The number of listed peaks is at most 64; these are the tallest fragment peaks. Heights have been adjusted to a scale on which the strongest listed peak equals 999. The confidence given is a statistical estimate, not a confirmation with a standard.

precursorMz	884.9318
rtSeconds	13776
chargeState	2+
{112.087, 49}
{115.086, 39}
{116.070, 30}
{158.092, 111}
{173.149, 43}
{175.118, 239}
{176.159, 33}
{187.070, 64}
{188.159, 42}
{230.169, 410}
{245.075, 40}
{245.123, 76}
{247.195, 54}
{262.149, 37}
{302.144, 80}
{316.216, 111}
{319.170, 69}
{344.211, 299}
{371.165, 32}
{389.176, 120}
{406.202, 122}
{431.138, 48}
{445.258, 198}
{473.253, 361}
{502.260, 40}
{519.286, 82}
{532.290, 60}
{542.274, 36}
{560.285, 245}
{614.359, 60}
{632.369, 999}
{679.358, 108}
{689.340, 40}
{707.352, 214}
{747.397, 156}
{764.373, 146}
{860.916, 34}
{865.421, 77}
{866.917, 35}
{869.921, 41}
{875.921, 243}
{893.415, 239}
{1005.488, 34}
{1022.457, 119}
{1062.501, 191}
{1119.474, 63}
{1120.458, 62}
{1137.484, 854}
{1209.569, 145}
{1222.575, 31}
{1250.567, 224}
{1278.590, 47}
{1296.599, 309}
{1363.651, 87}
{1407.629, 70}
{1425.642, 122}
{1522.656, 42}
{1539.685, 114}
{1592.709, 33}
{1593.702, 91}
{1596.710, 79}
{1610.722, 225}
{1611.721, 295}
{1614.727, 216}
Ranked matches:
1) (+229.16)-NESFGEEDLLSGSR [confident, 99%]
PTMs: a TMT 6/10/11-plex tag on the N-terminus
Calculated monoisotopic mass: 1767.8478 Da
Precursor mass error: +0.7 ppm
Explained intensity: 84%
Source protein: Cyclic nucleotide-binding domain-containing protein (CHLRE_08g367950v5, A0A2K3DH11)
Residues: 144-157
Annotated peaks: [(112.087, "imm(R-NH3)"), (158.092, "y1-NH3"), (175.118, "y1"), (187.070, "GE internal"), (230.169, "cleaved tag"), (245.075, "ED internal"), (245.123, "y2-NH3"), (262.149, "y2"), (302.144, "y3-NH3"), (316.216, "a1"), (319.170, "y3"), (344.211, "b1"), (389.176, "y4-NH3"), (406.202, "y4"), (431.138, "GEED internal"), (445.258, "a2"), (473.253, "b2"), (502.260, "y5-NH3"), (519.286, "y5"), (532.290, "a3"), (542.274, "b3-H2O"), (560.285, "b3"), (614.359, "y6-H2O"), (632.369, "y6"), (679.358, "a4"), (689.340, "b4-H2O"), (707.352, "b4"), (747.397, "y7"), (764.373, "b5"), (865.421, "a6"), (875.921, "prec-H2O++"), (893.415, "b6"), (1005.488, "y9"), (1022.457, "b7"), (1062.501, "y10"), (1119.474, "b8-H2O"), (1120.458, "b8-NH3"), (1137.484, "b8"), (1209.569, "y11"), (1222.575, "a9"), (1250.567, "b9"), (1278.590, "y12-H2O"), (1296.599, "y12"), (1363.651, "b10"), (1407.629, "y13-H2O"), (1425.642, "y13")]

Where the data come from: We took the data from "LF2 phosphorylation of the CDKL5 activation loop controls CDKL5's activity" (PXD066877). The sample under study is from Chlamydomonas reinhardtii. Sample conditions: method: TMT 6-plex, Q Exactive Plus. Proteolysis: trypsin. Fragmentation used: HCD.